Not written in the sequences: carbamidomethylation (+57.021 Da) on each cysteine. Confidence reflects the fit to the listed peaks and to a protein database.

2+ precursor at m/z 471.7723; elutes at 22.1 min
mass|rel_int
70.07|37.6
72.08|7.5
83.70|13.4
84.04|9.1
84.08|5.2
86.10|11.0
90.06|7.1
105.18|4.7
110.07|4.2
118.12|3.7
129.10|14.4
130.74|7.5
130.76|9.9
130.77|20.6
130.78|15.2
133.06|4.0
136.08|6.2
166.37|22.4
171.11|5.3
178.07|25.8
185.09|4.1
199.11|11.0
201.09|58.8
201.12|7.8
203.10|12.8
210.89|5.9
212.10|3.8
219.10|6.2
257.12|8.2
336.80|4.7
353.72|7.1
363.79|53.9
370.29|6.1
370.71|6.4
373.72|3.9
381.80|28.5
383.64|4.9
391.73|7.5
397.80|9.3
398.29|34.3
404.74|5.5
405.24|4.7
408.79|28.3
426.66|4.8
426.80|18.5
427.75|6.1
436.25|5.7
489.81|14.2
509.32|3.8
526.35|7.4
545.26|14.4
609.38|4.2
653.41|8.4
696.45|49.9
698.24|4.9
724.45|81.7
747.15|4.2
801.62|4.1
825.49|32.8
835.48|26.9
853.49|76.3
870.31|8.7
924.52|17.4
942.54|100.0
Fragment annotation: 90.06 (y1+ +A), 219.10 (y2+ +E), 545.26 (y6+), 398.29 (b3+ +RKI), 653.41 (b6+ +PTG), 724.45 (b7+ +A), 853.49 (b8+ +E), 201.09 (y2-H2O+), 353.72 (b7-H2O++), 835.48 (b8-H2O+), 370.29 (a3+), 696.45 (a7+), 825.49 (a8+), 942.54 (precursor+), 70.07 (imm P), 84.04 (imm E-H2O), 84.08 (imm K-NH3), 86.10 (imm L/I)
Candidate: RKIPTGAEA (near certain)
Mods: none
Molecular formula: C40H71N13O13
Theoretical neutral mass: 941.5294 Da
Explained intensity: 54%
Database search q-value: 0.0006
From protein: Sodium bicarbonate cotransporter 3 (SLC4A7, Q9Y6M7)
Location: 420-428
Taxon: Homo sapiens
Neutral mass: 941.530 Da
Residues whose order the peaks leave open: R1-I3, P4-G6

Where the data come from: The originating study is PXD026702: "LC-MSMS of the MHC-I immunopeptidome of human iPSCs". The sample was taken from Homo sapiens. Sample details: strain: Fibro-iPSC; material: cells; treatment: interferon gamma; dose: 40 ng/mL; time: 72 hours; extract: MHC class I immunoprecipitation (W6/32). Protease digestion: not performed. Mass spectrometer used: Q Exactive HF.